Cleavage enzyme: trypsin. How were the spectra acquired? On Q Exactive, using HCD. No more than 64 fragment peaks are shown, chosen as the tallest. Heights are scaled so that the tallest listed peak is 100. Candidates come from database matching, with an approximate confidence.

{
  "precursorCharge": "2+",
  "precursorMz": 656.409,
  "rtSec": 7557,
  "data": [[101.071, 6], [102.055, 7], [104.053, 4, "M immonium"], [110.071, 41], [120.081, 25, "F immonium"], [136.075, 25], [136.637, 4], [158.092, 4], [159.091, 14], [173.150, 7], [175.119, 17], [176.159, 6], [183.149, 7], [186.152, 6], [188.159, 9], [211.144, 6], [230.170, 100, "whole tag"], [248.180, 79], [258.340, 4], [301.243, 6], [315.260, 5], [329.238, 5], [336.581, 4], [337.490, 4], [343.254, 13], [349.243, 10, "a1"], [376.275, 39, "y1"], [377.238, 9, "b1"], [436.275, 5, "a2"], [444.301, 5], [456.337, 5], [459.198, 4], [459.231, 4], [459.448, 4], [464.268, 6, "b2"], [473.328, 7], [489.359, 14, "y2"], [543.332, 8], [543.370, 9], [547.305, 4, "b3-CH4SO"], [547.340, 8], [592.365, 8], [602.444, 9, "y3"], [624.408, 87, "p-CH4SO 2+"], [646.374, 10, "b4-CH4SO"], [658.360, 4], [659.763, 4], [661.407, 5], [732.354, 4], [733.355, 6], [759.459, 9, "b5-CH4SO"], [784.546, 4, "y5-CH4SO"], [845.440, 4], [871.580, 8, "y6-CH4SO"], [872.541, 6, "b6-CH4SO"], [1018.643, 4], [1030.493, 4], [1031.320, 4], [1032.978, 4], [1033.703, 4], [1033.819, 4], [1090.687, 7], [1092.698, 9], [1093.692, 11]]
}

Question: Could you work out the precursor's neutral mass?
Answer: Neutral mass: 1310.803 Da; formula: (m/z − 1.00728) × 2.

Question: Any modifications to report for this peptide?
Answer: Yes, the following: a TMT 6/10/11-plex tag on the N-terminus, oxidation on M3 and a TMT 6/10/11-plex tag on K7.

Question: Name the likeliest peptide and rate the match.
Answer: [TMT6plex]-FSM[Oxidation]VLLK[TMT6plex] (confidence 0.95)

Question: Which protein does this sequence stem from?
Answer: Coiled-coil domain-containing protein 80 (Ccdc80, Q8R2G6), residues 233 to 239.

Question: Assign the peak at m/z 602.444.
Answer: The m/z 602.444 peak is y3, meaning the last 3 residues (LLK), charge 1+.